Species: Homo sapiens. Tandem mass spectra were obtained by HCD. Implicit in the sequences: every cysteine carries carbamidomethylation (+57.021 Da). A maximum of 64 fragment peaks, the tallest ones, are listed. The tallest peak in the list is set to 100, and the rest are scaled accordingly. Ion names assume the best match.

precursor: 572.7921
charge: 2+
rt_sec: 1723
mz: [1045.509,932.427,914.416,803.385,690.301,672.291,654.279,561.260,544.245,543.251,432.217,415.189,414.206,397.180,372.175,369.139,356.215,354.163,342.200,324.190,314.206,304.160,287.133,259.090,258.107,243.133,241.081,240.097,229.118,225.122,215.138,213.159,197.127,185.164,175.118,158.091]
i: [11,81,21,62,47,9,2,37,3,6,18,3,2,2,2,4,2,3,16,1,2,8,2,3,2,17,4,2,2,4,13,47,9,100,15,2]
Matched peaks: 175.118 y1, 304.160 y2, 432.217 y3, 561.260 y4, 690.301 y5, 803.385 y6, 932.427 y7, 1045.509 y8, 213.159 b2, 342.200 b3, 158.091 y1-NH3, 287.133 y2-NH3, 414.206 y3-H2O, 415.189 y3-NH3, 543.251 y4-H2O, 672.291 y5-H2O, 914.416 y7-H2O, 324.190 b3-H2O, 185.164 a2, 314.206 a3, 215.138 LE-CO internal, 225.122 LE-H2O internal, 240.097 EQ-H2O internal, 241.081 EE-H2O internal, 243.133 LE internal, 258.107 EQ internal, 259.090 EE internal, 354.163 ELE-H2O internal, 356.215 LEL internal, 372.175 ELE internal
Call: VLELEEQER (99%)
Monoisotopic mass: 1143.5772 Da
Precursor error: -6.6 ppm
Matched intensity: 96%
Backbone bonds with an ion: 8 of 8
Protein: RIB43A-like with coiled-coils protein 1 (RIBC1, Q8N443)
Precursor neutral mass: 1143.570 Da
Stretches of unproven order: none